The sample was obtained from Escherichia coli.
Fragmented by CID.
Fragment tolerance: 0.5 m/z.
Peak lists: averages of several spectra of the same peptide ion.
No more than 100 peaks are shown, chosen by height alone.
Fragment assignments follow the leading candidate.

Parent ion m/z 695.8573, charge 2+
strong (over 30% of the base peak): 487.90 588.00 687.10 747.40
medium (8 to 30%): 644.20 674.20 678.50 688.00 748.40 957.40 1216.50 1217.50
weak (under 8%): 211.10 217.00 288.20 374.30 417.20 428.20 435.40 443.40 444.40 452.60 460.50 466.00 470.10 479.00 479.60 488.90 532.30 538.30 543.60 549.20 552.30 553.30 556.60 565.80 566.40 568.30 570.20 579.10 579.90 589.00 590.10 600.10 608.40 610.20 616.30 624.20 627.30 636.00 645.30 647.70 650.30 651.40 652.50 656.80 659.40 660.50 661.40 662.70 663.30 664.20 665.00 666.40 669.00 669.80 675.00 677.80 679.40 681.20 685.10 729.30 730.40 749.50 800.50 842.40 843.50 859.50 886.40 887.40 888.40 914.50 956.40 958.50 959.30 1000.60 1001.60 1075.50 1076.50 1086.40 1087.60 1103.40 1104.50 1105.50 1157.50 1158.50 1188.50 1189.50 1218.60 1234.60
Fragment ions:
y10 2+ 588.00
y8 2+ 487.90
y6 747.40
precursor-H2O 2+ 687.10
y6 13C 748.40
b11 1216.50
b6 644.20
y8-NH3 957.40
b11 13C 1217.50
b10 1103.40
a11 1188.50
y7-NH3 886.40
b10 13C 1104.50
b9 956.40
y8-NH3 13C 958.50
b6 13C 645.30
y6-NH3 730.40
y10-NH3 1157.50
y6-H2O 729.30
y2 288.20
y4 549.20
y10-NH3 13C 1158.50
Proposed peptides:
1. SEAEARPTNFIR [very high, 99%]
Modifications: none; Elemental formula: C59H95N19O20; Bond coverage: 7 of 11; Source protein: Glutamine--tRNA ligase (glnS, P00962); Position in protein: 2-13; Protein's organism: Escherichia coli; Order not fixed by the main ion series: S1-E2, A3-E4, A5-R6, P7-T8